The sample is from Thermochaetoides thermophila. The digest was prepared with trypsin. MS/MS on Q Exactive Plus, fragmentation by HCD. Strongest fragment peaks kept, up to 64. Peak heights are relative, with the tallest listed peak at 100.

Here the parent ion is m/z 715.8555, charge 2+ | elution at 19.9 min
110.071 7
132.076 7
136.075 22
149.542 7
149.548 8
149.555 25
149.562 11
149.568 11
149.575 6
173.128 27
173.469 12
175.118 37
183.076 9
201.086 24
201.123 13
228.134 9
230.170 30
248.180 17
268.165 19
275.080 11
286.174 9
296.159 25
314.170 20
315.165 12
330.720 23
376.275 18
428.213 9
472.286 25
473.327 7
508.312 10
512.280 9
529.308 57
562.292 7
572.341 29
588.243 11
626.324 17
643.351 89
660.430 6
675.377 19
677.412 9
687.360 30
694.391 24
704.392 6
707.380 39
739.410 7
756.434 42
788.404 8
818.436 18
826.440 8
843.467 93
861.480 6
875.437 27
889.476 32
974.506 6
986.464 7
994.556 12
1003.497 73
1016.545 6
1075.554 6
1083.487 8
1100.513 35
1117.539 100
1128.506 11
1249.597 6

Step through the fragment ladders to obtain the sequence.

The precursor is at m/z 715.8555, its charge is 2+, and its neutral mass is 1429.696 Da.

y series (read from the C-terminus; start 19.018, water plus a proton):
y1 175.118: +156.100 = R
y? 472.286: +297.168 = residues left unassigned
y? 529.308: +57.022 = G
y? 643.351: +114.043 = N
y? 756.434: +113.083 = L/I
y? 843.467: +87.033 = S
y? 1003.497: +160.030 = C(+57.02)
y? 1117.539: +114.042 = N
Subtracting the last y ion from MH+: 313.16 = residues left unassigned

b series | from N-terminus | start H+ (1.007):
b2 201.086: +200.079 = a gap (could be A + E, in either order)
b3 314.170: +113.084 = L/I
b4 428.213: +114.043 = N
b5 588.243: +160.030 = C(+57.02)

Reading, N- to C-terminus: [200.079]LNC(cam)SLNG[297.168]R (unresolved stretches are given as masses). Mass does not tell L from I, so L stands for either.

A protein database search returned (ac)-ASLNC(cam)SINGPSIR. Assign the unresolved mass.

200.079 = (ac)-AS (calculated 200.080)
297.168 = PSI (calculated 297.169)
Total: 1429.698 Da calculated, 1429.696 Da from the precursor.

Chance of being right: 0.99
Labelled peaks: 175.118 y(1) | 472.286 y(4) | 529.308 y(5) | 643.351 y(6) | 756.434 y(7) | 843.467 y(8) | 1003.497 y(9) | 1117.539 y(10) | 201.086 b(2) | 314.170 b(3) | 428.213 b(4) | 588.243 b(5) | 512.280 y(5)-NH3 | 626.324 y(6)-NH3 | 739.410 y(7)-NH3 | 826.440 y(8)-NH3 | 986.464 y(9)-NH3 | 1100.513 y(10)-NH3 | 183.076 b(2)-H2O | 296.159 b(3)-H2O | 286.174 a(3) | 173.128 internal-SL-CO | 201.123 internal-SL | 228.134 internal-LN | 275.080 internal-NC(cam) | 315.165 internal-SLN